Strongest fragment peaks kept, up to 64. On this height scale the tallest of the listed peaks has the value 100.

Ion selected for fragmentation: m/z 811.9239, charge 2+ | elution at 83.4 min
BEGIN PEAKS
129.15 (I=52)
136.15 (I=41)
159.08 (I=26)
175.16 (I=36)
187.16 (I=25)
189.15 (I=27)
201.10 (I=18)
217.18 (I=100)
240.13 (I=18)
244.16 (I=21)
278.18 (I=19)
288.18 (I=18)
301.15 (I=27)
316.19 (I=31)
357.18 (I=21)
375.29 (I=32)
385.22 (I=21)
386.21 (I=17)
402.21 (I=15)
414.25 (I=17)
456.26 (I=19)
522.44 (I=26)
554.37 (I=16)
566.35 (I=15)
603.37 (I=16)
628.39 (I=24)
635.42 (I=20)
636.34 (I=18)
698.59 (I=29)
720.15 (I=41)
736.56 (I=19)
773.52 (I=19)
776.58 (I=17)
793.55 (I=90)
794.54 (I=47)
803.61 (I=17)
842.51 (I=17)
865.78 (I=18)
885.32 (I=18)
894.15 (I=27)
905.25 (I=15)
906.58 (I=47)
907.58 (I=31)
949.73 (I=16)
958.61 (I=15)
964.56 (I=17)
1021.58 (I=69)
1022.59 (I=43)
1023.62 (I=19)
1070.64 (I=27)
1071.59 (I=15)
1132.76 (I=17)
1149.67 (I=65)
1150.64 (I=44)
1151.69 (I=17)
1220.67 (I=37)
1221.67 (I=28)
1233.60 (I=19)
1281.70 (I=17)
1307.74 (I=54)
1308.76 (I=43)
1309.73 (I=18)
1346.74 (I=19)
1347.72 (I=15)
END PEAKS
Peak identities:
  175.16 y1 +R
  375.29 y3 +SI
  522.44 y4 +F
  635.42 y5 +L
  736.56 y6 +T
  793.55 y7 +G
  906.58 y8 +L
  1021.58 y9 +D
  1149.67 y10 +Q
  1220.67 y11 +A
  1307.74 y12 +S
  217.18 b2 +SE
  316.19 b3 +V
  357.18 y3-H2O
  385.22 b4-H2O
  456.26 b5-H2O
  189.15 a2
  288.18 a3 or y2
  794.54 y7 isotope
  907.58 y8 isotope
  1022.59 y9 isotope
  1150.64 y10 isotope
  1221.67 y11 isotope
  1308.76 y12 isotope
Peptide call: SEVSAQDLGTLFSIR
Match confidence: very high
Close rivals: none
Modified residues: none | Chemical formula: C70H115N19O25 | Calculated mass: 1621.8312 Da | Precursor error: +1.3 ppm | Intensity explained: 54% | Backbone bonds with an ion: 12 of 14 | Taxon: Mus musculus | Order not shown by the fragments: S1-E2, S13-I14

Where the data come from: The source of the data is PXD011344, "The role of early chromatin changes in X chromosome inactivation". Sample from Mus musculus. The sample was digested using trypsin. Measured on Orbitrap Fusion (HCD). Fragment masses are of low resolution, good to about 0.5 m/z.